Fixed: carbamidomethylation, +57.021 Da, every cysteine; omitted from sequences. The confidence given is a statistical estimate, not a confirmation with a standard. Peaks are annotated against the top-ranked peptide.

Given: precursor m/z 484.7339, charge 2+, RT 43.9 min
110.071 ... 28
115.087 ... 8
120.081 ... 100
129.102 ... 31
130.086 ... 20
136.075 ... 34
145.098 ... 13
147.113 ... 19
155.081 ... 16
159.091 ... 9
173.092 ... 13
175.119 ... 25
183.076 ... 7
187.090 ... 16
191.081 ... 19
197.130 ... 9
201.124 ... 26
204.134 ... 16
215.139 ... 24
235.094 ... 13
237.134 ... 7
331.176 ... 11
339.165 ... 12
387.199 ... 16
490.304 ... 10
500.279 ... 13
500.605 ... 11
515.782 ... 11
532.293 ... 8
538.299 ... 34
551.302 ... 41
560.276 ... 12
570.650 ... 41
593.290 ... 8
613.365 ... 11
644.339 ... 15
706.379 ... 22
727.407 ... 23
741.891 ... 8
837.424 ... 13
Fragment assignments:
- y(1), 147.11
- y(5), 593.29
- y(6), 706.38
- y(7), 837.42
- y(1)-H2O, 129.10
- y(1)-NH3, 130.09
- a(2), 235.09
Putative peptide: MMLESVMK (probable)
Calculated mass: 967.4541 Da; Precursor error: -0.9 ppm; Share of listed intensity explained: 16%; Bonds covered: 4 of 7; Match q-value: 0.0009; Protein match: 3-hydroxy-3-methylglutaryl-CoA lyase, cytoplasmic (Hmgcll1, Q8JZS7); Species: Mus musculus; Observed mass: 967.453 Da

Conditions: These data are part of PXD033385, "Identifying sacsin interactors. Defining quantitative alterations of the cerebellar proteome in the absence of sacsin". Organisms in this study: Homo sapiens and Mus musculus. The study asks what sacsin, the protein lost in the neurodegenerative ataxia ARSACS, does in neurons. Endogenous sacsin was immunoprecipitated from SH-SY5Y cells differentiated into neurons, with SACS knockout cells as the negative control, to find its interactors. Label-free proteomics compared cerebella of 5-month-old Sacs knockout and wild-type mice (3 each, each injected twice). Conditions of this sample: strain: C57BL/6; material: cerebellum; genotype: wild type; extract: whole tissue lysate (8 M urea); method: Orbitrap Exploris 480. Enzyme used for proteolysis: trypsin. The technique used to fragment the peptides was HCD.